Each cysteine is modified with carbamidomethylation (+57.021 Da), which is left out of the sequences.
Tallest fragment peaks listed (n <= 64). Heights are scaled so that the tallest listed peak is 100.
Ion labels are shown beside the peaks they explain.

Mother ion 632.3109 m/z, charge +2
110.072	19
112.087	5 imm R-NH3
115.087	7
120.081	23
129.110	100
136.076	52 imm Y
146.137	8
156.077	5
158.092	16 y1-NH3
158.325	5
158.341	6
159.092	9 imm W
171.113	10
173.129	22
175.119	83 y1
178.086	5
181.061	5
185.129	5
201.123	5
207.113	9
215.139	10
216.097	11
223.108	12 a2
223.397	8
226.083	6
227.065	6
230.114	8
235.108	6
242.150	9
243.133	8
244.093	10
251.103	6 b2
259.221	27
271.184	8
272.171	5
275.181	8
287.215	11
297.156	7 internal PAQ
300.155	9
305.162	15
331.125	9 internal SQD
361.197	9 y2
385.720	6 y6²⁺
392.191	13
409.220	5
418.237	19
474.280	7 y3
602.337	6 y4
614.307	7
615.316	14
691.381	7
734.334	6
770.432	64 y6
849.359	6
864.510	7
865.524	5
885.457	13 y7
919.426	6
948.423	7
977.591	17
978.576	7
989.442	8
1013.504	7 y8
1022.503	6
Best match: YSQDPAQIWR
ID confidence: 99%
Could also be: none close
Mods: none
Calculated monoisotopic mass: 1262.6044 Da
Bonds covered: 7 of 9
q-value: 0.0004
Protein match: Succinate-semialdehyde dehydrogenase, mitochondrial (ALDH5A1, P51649)
Organism: Homo sapiens
Precursor neutral mass: 1262.607 Da
Cleavage: one end was not made by the enzyme
Order taken from the database: Y1-S2, P5-A6

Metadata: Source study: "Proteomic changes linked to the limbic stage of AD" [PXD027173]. Sample species: Homo sapiens. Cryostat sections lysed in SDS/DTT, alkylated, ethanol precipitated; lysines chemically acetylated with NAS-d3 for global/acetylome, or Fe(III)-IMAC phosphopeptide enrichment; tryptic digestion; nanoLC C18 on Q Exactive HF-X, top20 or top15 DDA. Conditions of this sample: material: brain tissue, entorhinal cortex; clinical group: Alzheimer's disease (Braak stage III-IV); extract: NAS-d3 chemical acetylation, unenriched peptides (global proteome and acetylome). The proteins were cleaved with trypsin. The spectra were recorded with HCD fragmentation.